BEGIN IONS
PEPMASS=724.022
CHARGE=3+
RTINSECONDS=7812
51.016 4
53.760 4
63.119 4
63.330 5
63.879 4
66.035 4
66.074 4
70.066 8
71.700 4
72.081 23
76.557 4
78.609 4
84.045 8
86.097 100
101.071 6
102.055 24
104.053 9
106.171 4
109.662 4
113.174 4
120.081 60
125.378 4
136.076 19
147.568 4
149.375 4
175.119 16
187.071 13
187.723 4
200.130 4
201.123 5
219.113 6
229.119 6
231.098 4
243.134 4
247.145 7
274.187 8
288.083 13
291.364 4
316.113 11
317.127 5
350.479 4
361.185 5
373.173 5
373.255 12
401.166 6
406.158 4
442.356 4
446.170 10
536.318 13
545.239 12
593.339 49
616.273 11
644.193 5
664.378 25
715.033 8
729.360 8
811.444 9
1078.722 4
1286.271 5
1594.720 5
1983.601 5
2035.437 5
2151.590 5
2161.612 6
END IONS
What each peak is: [(72.081, "imm. V"), (84.045, "imm. E-H2O"), (86.097, "imm. L/I"), (101.071, "imm. Q"), (102.055, "imm. E"), (104.053, "imm. M"), (120.081, "imm. F"), (136.076, "imm. Y"), (175.119, "y1"), (187.071, "int. GE"), (201.123, "int. SL"), (219.113, "int. FA"), (229.119, "int. EV"), (274.187, "y2"), (316.113, "int. GEE"), (317.127, "b3"), (373.173, "int. DSLG"), (373.255, "y3"), (406.158, "int. EEF"), (446.170, "b4"), (536.318, "y4"), (545.239, "b5"), (593.339, "y5"), (616.273, "b6"), (664.378, "y6"), (729.360, "b7"), (811.444, "y7")]
Peptide candidates:
  MGQEVAIDSLGEEFAGYVVR	0.99
Mods: none
Molecular formula: C95H148N24O32S
Cleavages seen: 12 of 19
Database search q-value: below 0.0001
Protein match: 40S ribosomal protein S6 (CNAG_01152, J9VL75)
Position in protein: 32-51
Organism: Cryptococcus neoformans

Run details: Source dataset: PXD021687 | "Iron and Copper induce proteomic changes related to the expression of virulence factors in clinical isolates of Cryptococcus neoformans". Sample species: Cryptococcus neoformans VNI. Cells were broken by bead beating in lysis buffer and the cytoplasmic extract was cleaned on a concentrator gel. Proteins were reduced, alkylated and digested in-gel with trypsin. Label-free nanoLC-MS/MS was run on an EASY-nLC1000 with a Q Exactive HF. Conditions of this sample: strain: clinical isolate 2807 (VNI); material: cytoplasmic protein extract of yeast cells; medium: minimal medium. Digestion was done with trypsin. Mass spectrometer: Q Exactive HF.